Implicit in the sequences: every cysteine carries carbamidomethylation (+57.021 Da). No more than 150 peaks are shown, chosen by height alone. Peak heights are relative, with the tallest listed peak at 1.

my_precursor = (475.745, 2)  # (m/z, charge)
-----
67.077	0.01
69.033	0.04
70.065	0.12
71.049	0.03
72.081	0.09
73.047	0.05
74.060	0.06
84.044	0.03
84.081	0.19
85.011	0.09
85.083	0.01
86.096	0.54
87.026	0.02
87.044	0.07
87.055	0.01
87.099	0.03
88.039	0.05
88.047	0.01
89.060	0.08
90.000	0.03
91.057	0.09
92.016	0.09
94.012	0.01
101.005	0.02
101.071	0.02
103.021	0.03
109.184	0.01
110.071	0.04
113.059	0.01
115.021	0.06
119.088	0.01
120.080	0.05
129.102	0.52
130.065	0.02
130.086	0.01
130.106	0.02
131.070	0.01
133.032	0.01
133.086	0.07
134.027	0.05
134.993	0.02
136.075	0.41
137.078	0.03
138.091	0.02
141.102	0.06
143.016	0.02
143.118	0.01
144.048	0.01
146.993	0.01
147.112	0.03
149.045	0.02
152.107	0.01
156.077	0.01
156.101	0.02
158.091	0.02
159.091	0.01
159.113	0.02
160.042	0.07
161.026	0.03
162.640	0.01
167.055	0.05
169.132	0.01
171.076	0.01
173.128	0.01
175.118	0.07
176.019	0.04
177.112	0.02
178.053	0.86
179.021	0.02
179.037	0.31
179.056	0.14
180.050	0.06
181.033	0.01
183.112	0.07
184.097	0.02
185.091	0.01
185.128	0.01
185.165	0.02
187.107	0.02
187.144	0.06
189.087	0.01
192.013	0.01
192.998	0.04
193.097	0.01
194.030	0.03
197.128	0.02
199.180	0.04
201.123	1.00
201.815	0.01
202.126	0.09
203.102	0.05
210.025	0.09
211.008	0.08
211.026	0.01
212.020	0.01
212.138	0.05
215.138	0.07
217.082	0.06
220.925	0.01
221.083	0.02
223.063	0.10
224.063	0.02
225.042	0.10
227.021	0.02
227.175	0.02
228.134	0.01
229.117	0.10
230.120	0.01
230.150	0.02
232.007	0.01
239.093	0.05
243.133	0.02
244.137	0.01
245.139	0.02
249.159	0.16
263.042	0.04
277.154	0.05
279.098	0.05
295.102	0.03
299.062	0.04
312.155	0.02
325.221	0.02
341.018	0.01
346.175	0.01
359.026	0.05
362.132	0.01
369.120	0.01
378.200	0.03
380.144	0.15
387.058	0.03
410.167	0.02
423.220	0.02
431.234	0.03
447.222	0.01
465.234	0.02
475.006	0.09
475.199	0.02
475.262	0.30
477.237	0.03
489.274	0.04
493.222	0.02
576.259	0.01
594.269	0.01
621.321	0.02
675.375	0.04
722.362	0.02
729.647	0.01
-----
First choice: no confident match

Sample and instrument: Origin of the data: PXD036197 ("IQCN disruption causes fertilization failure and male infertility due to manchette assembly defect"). The sample is from Mus musculus. Recorded for this sample: strain: C57BL/6J; material: testis; time: 8 weeks of age; extract: calmodulin immunoprecipitation eluate. Protein digestion was performed with trypsin. Instrument used: Q Exactive HF. These are deconvoluted peaks, so an ion of higher charge, the precursor included, can appear at its 1+ m/z.